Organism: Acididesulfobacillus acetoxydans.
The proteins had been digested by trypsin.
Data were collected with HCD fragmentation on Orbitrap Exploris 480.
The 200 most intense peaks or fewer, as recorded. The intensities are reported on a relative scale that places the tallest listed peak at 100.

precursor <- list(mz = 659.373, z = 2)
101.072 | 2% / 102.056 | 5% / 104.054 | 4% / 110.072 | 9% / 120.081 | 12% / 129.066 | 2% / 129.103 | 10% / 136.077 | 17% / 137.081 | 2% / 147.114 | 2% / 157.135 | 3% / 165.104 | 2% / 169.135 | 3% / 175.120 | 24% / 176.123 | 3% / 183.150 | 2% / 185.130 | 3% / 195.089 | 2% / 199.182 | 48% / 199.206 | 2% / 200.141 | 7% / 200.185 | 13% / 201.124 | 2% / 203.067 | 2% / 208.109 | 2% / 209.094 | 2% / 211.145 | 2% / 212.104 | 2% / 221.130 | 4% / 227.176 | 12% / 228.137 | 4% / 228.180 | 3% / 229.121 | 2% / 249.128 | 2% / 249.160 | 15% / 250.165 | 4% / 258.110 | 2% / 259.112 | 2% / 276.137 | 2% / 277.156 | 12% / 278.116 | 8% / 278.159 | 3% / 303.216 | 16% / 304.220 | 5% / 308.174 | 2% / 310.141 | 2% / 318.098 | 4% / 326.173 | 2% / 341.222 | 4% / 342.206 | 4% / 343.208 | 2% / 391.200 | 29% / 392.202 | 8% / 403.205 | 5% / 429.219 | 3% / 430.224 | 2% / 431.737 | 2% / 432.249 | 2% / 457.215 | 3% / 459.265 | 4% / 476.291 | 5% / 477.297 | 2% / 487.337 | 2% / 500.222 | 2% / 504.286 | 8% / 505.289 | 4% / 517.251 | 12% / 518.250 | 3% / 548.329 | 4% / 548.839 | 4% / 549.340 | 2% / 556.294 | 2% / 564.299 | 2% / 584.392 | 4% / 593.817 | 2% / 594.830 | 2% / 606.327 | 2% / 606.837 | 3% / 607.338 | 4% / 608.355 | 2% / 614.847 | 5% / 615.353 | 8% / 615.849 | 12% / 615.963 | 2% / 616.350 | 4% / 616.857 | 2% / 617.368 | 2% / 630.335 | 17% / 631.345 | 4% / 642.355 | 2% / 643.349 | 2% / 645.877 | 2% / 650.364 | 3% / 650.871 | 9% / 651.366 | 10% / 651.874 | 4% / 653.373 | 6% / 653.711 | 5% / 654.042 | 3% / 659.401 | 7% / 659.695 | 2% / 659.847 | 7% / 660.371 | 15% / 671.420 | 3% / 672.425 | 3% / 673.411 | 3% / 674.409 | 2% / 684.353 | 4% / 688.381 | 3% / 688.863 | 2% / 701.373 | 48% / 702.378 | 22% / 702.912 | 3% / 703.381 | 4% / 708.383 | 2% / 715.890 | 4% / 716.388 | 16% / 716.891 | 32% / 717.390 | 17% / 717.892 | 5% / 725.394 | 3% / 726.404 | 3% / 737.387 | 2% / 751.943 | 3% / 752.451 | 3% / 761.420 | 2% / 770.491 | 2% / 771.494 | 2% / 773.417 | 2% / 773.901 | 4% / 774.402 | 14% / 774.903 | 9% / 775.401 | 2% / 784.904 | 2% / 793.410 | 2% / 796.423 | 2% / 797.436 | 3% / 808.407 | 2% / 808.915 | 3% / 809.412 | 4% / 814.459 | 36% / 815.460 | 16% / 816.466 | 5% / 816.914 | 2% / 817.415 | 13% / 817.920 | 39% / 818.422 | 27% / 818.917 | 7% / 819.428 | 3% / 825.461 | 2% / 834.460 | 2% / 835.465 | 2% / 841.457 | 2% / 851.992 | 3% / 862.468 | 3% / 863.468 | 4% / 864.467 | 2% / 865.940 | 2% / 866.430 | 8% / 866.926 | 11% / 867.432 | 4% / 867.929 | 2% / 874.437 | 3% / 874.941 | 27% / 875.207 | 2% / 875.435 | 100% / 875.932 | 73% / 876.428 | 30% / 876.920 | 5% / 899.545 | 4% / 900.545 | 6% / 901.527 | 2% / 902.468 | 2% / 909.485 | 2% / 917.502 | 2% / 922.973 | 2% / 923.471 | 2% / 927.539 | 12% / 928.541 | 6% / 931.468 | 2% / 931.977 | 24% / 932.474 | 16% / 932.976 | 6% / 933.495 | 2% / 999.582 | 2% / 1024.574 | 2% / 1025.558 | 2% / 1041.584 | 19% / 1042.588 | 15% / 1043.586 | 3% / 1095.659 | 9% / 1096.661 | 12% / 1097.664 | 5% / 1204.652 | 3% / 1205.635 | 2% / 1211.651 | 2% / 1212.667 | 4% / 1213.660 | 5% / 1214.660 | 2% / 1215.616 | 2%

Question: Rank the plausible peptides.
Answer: IYNLIALNGGNR - high, 99%

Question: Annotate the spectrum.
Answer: imm. Y = 136.077, imm. Y M+1 = 137.081, y1 = 175.120, y1 M+1 = 176.123, a2 = 249.160, a2 M+1 = 250.165, b2 = 277.156, b2 M+1 = 278.159, int NLI = 341.222, b3 = 391.200, b3 M+1 = 392.202, y4 = 403.205, a4 = 476.291, a4 M+1 = 477.297, y5-NH3 = 500.222, b4 = 504.286, b4 M+1 = 505.289, y5 = 517.251, y5 M+1 = 518.250, b5 = 617.368, y6 = 630.335, y6 M+1 = 631.345, precursor-H2O++ = 650.364, y7 = 701.373, y7 M+1 = 702.378, y7 M+2 = 703.381, y8-NH3 = 797.436, y8 = 814.459, y8 M+1 = 815.460, y8 M+2 = 816.466, y9 = 927.539, y9 M+1 = 928.541, y10 = 1041.584, y10 M+1 = 1042.588, y10 M+2 = 1043.586, y11 = 1204.652

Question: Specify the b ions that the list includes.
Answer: b2, b3, b4 and b5.

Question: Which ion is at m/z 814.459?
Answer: The signal at m/z 814.459 is annotated y8: the last 8 residues (IALNGGNR), charge 1+.

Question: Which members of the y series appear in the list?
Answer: y1, y4, y5, y6, y7, y8, y9, y10 and y11.